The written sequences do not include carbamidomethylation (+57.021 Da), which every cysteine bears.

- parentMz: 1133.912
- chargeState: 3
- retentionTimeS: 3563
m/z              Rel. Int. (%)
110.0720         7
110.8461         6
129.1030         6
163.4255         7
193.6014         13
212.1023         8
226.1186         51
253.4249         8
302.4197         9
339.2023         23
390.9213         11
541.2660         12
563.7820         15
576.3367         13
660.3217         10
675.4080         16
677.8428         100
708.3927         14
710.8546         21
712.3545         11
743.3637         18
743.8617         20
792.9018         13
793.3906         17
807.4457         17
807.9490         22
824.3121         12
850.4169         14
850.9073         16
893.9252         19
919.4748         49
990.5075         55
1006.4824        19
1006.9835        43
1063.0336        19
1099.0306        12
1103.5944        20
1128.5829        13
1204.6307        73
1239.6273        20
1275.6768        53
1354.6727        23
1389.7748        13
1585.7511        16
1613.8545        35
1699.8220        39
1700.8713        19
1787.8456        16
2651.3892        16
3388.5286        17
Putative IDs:
#1 RHLSNVSSTGSIDMVDSPQLATLADEVSASLAK: 90%
Chemical formula: C142H239N41O53S
Calculated mass: 3398.6988 Da
Intensity explained: 74%
Source protein: Microtubule-associated protein tau (MAPT, P10636)
Position in protein: 723-755
Taxon: Homo sapiens
Observed mass: 3398.714 Da
Labelled peaks:
110.0720 → Imm-H
129.1030 → y1-H2O
226.1186 → internal PQ
339.2023 → internal PQL
563.7820 → b11(2+)
576.3367 → y6
675.4080 → y7
677.8428 → b13(2+)
743.3637 → b14(2+)
743.8617 → b14(2+) M+1
792.9018 → b15(2+)
807.4457 → y16(2+)
807.9490 → y16(2+) M+1
850.4169 → b16(2+)
893.9252 → b17(2+)
919.4748 → y9
990.5075 → y10
1006.4824 → b19(2+)
1006.9835 → b19(2+) M+1
1063.0336 → b20(2+)
1103.5944 → y11
1128.5829 → y22-H2O(2+)
1204.6307 → y12
1239.6273 → b12
1275.6768 → y13
1354.6727 → b13
1613.8545 → y16
1699.8220 → b16

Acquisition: The sample was prepared from Homo sapiens. Dissociation method: HCD.